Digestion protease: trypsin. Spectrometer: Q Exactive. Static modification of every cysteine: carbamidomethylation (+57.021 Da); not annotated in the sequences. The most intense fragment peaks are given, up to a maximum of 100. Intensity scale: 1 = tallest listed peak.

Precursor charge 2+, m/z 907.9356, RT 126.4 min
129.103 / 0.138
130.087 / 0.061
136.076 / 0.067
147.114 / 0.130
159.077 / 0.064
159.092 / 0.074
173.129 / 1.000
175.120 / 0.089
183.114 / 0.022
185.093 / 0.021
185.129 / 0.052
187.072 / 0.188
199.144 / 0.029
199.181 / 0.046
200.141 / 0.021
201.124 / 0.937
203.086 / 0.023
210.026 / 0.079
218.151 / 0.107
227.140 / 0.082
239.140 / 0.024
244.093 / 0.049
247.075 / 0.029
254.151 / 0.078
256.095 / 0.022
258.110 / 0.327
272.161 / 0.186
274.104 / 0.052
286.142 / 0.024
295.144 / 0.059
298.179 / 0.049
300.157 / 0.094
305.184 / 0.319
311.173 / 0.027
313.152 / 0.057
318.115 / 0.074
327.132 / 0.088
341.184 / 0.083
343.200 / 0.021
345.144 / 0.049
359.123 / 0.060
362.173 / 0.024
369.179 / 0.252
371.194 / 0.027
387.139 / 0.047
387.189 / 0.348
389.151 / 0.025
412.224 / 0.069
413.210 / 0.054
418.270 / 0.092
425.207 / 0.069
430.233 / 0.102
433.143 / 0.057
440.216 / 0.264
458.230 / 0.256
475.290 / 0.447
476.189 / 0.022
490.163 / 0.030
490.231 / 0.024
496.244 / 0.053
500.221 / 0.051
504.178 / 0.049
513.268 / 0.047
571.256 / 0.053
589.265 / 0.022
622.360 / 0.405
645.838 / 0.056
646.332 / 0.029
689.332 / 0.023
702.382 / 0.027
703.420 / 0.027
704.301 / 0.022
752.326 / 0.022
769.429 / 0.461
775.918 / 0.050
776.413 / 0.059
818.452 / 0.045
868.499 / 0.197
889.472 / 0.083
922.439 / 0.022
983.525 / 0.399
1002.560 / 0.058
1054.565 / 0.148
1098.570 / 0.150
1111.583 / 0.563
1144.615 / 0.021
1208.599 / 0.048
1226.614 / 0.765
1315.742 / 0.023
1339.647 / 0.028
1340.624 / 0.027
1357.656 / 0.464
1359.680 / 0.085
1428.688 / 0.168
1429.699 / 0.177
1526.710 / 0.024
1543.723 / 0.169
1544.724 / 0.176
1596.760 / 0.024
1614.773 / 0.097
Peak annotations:
- 129.10: y1-18
- 130.09: y1-17
- 147.11: y1
- 159.08: SA internal
- 173.13: a2
- 183.11: b2-18
- 185.13: LA internal
- 187.07: AD internal
- 200.14: y2-18
- 201.12: b2
- 203.09: AM internal
- 218.15: y2
- 244.09: DGA internal
- 247.08: MD internal
- 254.15: b3-18
- 258.11: ADA internal
- 272.16: b3
- 286.14: ADV internal
- 295.14: FF internal
- 300.16: LAD internal
- 305.18: y3
- 318.12: DAM internal
- 359.12: DGAD internal
- 362.17: DVF internal
- 369.18: b4-18
- 371.19: LADA internal
- 387.19: b4
- 389.15: ADAM internal
- 418.27: y4
- 430.23: a5
- 433.14: DAMD internal
- 440.22: b5-18
- 458.23: b5
- 475.29: y5
- 571.26: b6-18
- 589.27: b6
- 622.36: y6
- 704.30: b7
- 769.43: y7
- 868.50: y8
- 983.53: y9
- 1054.57: y10
- 1111.58: y11
- 1208.60: y12-18
- 1226.61: y12
- 1339.65: y13-18
- 1340.62: y13-17
- 1357.66: y13
- 1428.69: y14
- 1429.70: y14 iso1
- 1543.72: y15
- 1544.72: y15 iso1
- 1596.76: y16-18
Leading candidate: SLADAMDGADVFFGLSAK
Confidence: very strong
Other candidates: none
Mods: none
Monoisotopic mass: 1813.8557 Da
Intensity explained: 81%
Cleavages seen: 16 of 17
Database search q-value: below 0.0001
Precursor neutral mass: 1813.857 Da
Order taken from the database: S1-L2